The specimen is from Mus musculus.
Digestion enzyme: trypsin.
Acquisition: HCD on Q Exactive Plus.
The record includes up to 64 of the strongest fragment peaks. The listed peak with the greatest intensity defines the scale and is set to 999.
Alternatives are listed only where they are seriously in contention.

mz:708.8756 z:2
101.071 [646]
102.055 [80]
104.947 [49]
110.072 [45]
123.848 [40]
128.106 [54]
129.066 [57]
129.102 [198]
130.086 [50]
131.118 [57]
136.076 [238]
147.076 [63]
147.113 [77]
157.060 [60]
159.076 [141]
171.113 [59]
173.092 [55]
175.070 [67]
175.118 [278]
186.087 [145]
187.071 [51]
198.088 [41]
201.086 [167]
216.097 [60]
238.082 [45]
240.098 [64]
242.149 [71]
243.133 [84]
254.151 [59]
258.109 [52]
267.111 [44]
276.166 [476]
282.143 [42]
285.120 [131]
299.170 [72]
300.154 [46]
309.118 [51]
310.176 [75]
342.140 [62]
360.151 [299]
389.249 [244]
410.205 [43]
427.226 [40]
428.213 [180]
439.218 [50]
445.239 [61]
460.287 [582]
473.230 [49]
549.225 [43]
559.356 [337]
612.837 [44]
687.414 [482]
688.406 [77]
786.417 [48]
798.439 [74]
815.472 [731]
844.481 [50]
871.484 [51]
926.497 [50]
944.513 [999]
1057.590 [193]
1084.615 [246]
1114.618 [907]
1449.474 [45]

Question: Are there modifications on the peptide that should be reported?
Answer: None.

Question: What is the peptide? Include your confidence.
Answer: SSQGLEQQVAITR 0.99

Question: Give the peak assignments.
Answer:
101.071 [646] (imm. Q)
102.055 [80] (imm. E)
104.947 [49] (?)
110.072 [45] (?)
123.848 [40] (?)
128.106 [54] (?)
129.066 [57] (?)
129.102 [198] (?)
130.086 [50] (?)
131.118 [57] (?)
136.076 [238] (?)
147.076 [63] (a2)
147.113 [77] (?)
157.060 [60] (b2-H2O)
159.076 [141] (?)
171.113 [59] (GL internal)
173.092 [55] (?)
175.070 [67] (b2)
175.118 [278] (y1)
186.087 [145] (QG internal)
187.071 [51] (?)
198.088 [41] (SQ-H2O internal)
201.086 [167] (?)
216.097 [60] (SQ internal)
238.082 [45] (?)
240.098 [64] (EQ-H2O internal)
242.149 [71] (?)
243.133 [84] (LE internal)
254.151 [59] (?)
258.109 [52] (EQ internal)
267.111 [44] (?)
276.166 [476] (y2)
282.143 [42] (GLE-H2O internal)
285.120 [131] (b3-H2O)
299.170 [72] (QGL internal)
300.154 [46] (GLE internal)
309.118 [51] (?)
310.176 [75] (?)
342.140 [62] (b4-H2O)
360.151 [299] (b4)
389.249 [244] (y3)
410.205 [43] (?)
427.226 [40] (QQVA internal)
428.213 [180] (QGLE internal)
439.218 [50] (?)
445.239 [61] (a5)
460.287 [582] (y4)
473.230 [49] (b5)
549.225 [43] (?)
559.356 [337] (y5)
612.837 [44] (y11-H2O(2+))
687.414 [482] (y6)
688.406 [77] (?)
786.417 [48] (?)
798.439 [74] (y7-NH3)
815.472 [731] (y7)
844.481 [50] (?)
871.484 [51] (?)
926.497 [50] (y8-H2O)
944.513 [999] (y8)
1057.590 [193] (y9)
1084.615 [246] (?)
1114.618 [907] (y10)
1449.474 [45] (?)